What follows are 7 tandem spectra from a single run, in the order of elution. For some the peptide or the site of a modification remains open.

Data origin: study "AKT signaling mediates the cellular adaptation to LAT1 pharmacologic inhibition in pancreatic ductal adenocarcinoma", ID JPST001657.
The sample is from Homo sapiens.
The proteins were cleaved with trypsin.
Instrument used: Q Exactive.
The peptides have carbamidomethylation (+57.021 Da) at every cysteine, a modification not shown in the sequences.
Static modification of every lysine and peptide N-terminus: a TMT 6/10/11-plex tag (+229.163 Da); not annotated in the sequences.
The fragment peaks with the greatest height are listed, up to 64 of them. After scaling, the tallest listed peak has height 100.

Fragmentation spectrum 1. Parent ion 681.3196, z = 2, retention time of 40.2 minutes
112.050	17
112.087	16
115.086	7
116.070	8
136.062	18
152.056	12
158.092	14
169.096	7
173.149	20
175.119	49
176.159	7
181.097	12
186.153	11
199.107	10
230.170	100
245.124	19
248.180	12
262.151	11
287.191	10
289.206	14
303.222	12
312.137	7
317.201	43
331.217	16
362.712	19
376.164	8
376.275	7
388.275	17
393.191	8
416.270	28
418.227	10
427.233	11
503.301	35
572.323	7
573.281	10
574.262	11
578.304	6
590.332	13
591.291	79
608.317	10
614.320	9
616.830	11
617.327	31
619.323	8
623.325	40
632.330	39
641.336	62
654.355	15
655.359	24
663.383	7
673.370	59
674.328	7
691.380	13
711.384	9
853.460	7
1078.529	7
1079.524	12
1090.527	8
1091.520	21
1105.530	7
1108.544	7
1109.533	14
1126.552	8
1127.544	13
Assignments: y1 +R (175.119); y2 +S (262.151); y3 +M (393.191); y5 +PT (591.291); b1 +S (317.201); b2 +V (416.270); b3 +S (503.301); b4 +S (590.332); y1-NH3 (158.092); y2-NH3 (245.124); y3-NH3 (376.164); y5-H2O (573.281); y5-NH3 (574.262); y6-H3PO4 (674.328); b4-H2O (572.323); b5-H3PO4 (673.370); a1 (289.206); a2 (388.275); precursor-H3PO4^2 (632.330); int PT-H2O (181.097); int PT (199.107); imm R-NH3 (112.087); intact tag (230.170)
Proposed sequence: SVSST[Phospho]PTMSR (confidence 95%)
Modified residues: phosphorylation on T5 | Bond coverage: 8 of 9 | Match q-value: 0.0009

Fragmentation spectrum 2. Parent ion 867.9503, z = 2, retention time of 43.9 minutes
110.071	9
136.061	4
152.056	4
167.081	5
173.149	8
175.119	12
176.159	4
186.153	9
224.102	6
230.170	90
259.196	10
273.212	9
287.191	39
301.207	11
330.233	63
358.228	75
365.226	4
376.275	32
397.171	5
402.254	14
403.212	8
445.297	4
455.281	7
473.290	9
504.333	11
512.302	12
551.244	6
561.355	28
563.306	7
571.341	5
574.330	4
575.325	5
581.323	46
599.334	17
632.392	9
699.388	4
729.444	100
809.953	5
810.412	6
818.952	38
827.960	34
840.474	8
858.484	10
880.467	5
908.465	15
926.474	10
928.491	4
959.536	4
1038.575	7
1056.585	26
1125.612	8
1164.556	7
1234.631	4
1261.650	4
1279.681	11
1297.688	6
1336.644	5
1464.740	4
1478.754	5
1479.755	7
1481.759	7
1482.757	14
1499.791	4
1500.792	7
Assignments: y1 +K (376.275); y2 +Q (504.333); y3 +G (561.355); y4 +A (632.392); y5 +P (729.444); y6 +E (858.484); y7 +T (959.536); y8 +P (1056.585); b1 +G (287.191); b2 +A (358.228); b3 +P (455.281); b4 +G (512.302); y6-H2O (840.474); y8-H2O (1038.575); y9-H3PO4 (1125.612); y9-H3PO4^2 (563.306); y11-H3PO4 (1279.681); b5-H3PO4 (581.323); b8-H3PO4 (908.465); a1 (259.196); a2 (330.233); precursor-H3PO4^2 (818.952); intact tag (230.170)
Proposed sequence: GAPGS[Phospho]PTEPAGQK (confidence 98%)
Modified residues: phosphorylation on S5 | Bond coverage: 12 of 12 | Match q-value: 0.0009

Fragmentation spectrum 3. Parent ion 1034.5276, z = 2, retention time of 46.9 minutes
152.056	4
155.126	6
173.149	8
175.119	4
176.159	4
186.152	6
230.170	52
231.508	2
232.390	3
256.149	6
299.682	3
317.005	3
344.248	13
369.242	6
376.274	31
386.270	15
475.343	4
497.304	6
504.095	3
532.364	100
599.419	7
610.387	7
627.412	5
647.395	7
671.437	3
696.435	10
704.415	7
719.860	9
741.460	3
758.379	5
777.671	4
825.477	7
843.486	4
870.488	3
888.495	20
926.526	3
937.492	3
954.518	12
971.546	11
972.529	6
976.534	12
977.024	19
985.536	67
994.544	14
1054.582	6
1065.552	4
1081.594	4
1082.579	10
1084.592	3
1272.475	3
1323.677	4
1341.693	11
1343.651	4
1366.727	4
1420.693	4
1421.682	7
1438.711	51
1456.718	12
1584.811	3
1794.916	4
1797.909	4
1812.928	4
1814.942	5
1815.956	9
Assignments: y1 +K (376.274); y2 +V (475.343); y3 +G (532.364); y4 +N[Deamidated] (647.395); y5 +G (704.415); b1 +R (386.270); b3 +QL (627.412); b5 +SE (843.486); b6 +E (972.529); y7-H3PO4 (870.488); y11-H3PO4 (1343.651); y13-H3PO4 (1584.811); b2-NH3 (497.304); b3-NH3 (610.387); b4-H2O (696.435); b5-H2O (825.477); b6-H2O (954.518); b7-H2O (1082.579); b10-H3PO4 (1323.677); b11-H3PO4 (1438.711); b11-H3PO4^2 (719.860); a3 (599.419); precursor-H3PO4^2 (985.536); intact tag (230.170)
Proposed sequence: RQLSEEQPS[Phospho]GN[Deamidated]GVK (confidence 90%)
Modified residues: phosphorylation on S9 and deamidation on N11 | Bond coverage: 9 of 13

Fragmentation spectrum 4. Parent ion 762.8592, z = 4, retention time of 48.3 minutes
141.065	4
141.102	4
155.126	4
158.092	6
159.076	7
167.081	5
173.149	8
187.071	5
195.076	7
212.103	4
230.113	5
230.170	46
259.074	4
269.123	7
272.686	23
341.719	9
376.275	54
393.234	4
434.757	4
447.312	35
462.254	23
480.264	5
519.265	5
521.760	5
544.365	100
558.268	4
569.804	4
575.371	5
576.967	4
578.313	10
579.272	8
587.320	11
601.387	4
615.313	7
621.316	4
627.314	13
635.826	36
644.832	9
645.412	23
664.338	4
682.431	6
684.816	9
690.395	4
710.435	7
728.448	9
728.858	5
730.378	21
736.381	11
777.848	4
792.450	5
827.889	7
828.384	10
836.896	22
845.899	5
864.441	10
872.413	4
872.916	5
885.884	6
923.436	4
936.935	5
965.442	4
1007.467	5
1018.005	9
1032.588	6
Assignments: y1 +K (376.275); y2 +A (447.312); y3 +P (544.365); y3^2 (272.686); y4 +T (645.412); y5 +M[Oxidation] (792.450); b6^2 (519.265); b9^2 +SEN[Deamidated] (684.816); b11^2 +GE (777.848); b13^2 +TD (885.884); y5-CH4SO (728.448); b4-H3PO4 (682.431); b4-H3PO4^2 (341.719); b5-H3PO4^2 (434.757); b8-H3PO4^2 (578.313); b9-H3PO4^2 (635.826); b10-H3PO4^2 (664.338); b11-H3PO4^2 (728.858); b13-H3PO4^2 (836.896); b14-H3PO4^2 (872.413); b15-H3PO4^2 (936.935); b16-H3PO4^2 (965.442); int AS-H2O (141.065); int AS (159.076); int GE (187.071); int TQ-H2O (212.103); int TQ (230.113); intact tag (230.170); b14-H3PO4^2 13C (872.916)
Proposed sequence: RRAS[Phospho]WASEN[Deamidated]GETDAEGTQM[Oxidation]TPAK (confidence 90%)
Modified residues: phosphorylation on S4, deamidation on N9 and oxidation on M19 | Bond coverage: 9 of 22

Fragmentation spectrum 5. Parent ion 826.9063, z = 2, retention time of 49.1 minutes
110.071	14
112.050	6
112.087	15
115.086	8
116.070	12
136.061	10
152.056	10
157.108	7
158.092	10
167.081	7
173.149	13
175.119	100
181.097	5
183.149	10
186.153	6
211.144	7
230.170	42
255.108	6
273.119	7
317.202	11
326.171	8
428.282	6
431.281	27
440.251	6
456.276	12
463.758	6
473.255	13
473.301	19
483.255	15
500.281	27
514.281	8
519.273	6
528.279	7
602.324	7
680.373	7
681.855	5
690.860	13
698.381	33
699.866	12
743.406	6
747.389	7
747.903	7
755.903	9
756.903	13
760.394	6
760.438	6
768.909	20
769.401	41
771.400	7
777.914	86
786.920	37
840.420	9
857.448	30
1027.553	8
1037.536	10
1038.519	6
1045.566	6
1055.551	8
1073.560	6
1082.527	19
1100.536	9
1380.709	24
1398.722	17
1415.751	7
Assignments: y1 +R (175.119); y4 +PLD (500.281); y6 +PT (698.381); b1 +S (317.202); b2 +R (473.301); y1-H2O (157.108); y1-NH3 (158.092); y2-NH3 (273.119); y4-NH3 (483.255); y6-H2O (680.373); y10-H3PO4 (1082.527); b2-NH3 (456.276); b5-NH3 (771.400); b6-H3PO4 (857.448); b8-H3PO4 (1055.551); b8-H3PO4^2 (528.279); b11-H3PO4 (1380.709); b11-H3PO4^2 (690.860); precursor-H3PO4^2 (777.914); int PL-CO (183.149); int PL (211.144); int PLD (326.171); imm R-NH3 (112.087); intact tag (230.170)
Proposed sequence: SRPSMS[Phospho]PTPLDR (confidence 85%) or something else (confidence 15%)
Modified residues: phosphorylation on S6 | Bond coverage: 5 of 11

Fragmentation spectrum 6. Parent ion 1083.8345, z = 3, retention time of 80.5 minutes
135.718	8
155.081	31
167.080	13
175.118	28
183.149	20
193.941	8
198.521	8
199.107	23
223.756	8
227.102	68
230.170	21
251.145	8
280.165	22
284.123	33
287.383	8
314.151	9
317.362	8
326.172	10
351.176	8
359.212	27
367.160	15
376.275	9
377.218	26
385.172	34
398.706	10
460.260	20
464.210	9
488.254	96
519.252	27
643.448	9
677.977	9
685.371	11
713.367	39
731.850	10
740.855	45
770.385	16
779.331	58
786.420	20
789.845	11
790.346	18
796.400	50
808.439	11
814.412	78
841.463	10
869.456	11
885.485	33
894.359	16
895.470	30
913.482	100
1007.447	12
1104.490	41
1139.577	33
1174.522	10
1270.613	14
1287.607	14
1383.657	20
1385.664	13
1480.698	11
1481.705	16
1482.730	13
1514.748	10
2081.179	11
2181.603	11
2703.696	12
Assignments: y1 +R (175.118); y4 +SQE (519.252); y6 +ME (779.331); y7 +D (894.359); y8 +I (1007.447); y9 +P (1104.490); y13^2 (789.845); b1 +E (359.212); b2 +E (488.254); b4 +PQ (713.367); b5 +T (814.412); b6 +V (913.482); b8 +PE (1139.577); b10 +M[Oxidation]P (1383.657); y13-H3PO4 (1480.698); y13-H3PO4^2 (740.855); b5-H2O (796.400); b6-H2O (895.470); a2 (460.260); a4 (685.371); a5 (786.420); a6 (885.485); int PG (155.081); int TP (199.107); int EP (227.102); int PGE (284.123); int VPE (326.172); int PGET (385.172); intact tag (230.170); y13^2 13C (790.346); y13-H3PO4 13C (1481.705)
Proposed sequence: EEPQTVPEM[Oxidation]PGETPPLS[Phospho]PIDMESQER as its M+1 isotope (confidence 80%) or EEPQTVPEMP[Oxidation]GETPPLS[Phospho]PIDMESQER as its M+1 isotope (confidence 15%)

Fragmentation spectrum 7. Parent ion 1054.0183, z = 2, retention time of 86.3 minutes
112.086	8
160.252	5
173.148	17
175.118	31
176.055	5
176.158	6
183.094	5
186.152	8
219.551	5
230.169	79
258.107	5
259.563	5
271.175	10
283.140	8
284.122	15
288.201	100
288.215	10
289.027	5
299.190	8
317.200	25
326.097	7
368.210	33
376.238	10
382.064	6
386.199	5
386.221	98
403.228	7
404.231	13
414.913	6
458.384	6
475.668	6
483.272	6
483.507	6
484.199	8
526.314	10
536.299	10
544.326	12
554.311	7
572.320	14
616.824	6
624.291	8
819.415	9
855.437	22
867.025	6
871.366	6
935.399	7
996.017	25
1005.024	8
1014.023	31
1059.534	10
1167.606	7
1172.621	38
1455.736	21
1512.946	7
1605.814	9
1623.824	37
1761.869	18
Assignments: y1 +R (175.118); y2 +L (288.201); y3 +D (403.228); y9 (1059.534); y10 +I (1172.621); y13 +PAD (1455.736); y15 +PA (1623.824); b1 +S (317.200); b2 +S[Phospho] (484.199); b7 (935.399); y2-NH3 (271.175); y3-NH3 (386.199); y15-H2O (1605.814); b2-H3PO4 (386.221); b3-H3PO4 (483.272); b4-H3PO4 (554.311); precursor-H3PO4^2 (1005.024); int QE (258.107); int PAD (284.122); imm R-NH3 (112.086); intact tag (230.169)
Proposed sequence: SS[Phospho]PAPADIAQTVQEDLR (confidence 98%)
Modified residues: phosphorylation on S2 | Bond coverage: 8 of 16 | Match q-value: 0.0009